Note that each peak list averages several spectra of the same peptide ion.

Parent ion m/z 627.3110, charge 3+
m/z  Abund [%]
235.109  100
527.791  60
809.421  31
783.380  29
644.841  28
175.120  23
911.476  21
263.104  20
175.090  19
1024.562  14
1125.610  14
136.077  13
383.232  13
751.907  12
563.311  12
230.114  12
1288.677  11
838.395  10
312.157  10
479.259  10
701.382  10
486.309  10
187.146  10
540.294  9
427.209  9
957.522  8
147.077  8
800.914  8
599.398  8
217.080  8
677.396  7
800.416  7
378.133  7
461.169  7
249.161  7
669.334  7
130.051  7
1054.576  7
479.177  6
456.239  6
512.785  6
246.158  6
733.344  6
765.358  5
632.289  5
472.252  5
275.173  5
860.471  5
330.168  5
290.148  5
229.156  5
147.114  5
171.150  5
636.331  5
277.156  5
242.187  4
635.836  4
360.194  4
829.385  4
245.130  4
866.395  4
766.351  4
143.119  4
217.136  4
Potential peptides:
* DFDTIYTLKNELHDR (prob. 99%)
Mods: none
Chemical formula: C83H126N22O28
Bond coverage: 13 of 14
Residues whose order the peaks leave open: D1-F2
Peak identities: 136.077 -> Y immonium; 175.120 -> y1; 217.080 -> int DT; 235.109 -> a2; 242.187 -> int LK; 249.161 -> int IY-CO; 263.104 -> b2; 277.156 -> int IY; 290.148 -> y2; 312.157 -> int DTI-H2O; 330.168 -> int DTI; 378.133 -> b3; 427.209 -> y3; 456.239 -> y7²⁺; 461.169 -> b4-H2O; 479.177 -> b4; 479.259 -> int TIYT; 512.785 -> y8²⁺; 540.294 -> y4; 563.311 -> y9²⁺; 635.836 -> y10-H2O²⁺; 636.331 -> y10-NH3²⁺; 644.841 -> y10²⁺; 669.334 -> y5; 701.382 -> y11²⁺; 751.907 -> y12²⁺; 766.351 -> y6-NH3; 783.380 -> y6; 800.416 -> y13-H2O²⁺; 800.914 -> y13-NH3²⁺; 809.421 -> y13²⁺; 911.476 -> y7; 1024.562 -> y8; 1125.610 -> y9; 1288.677 -> y10

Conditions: Sample origin: Escherichia coli. Fragmentation = HCD.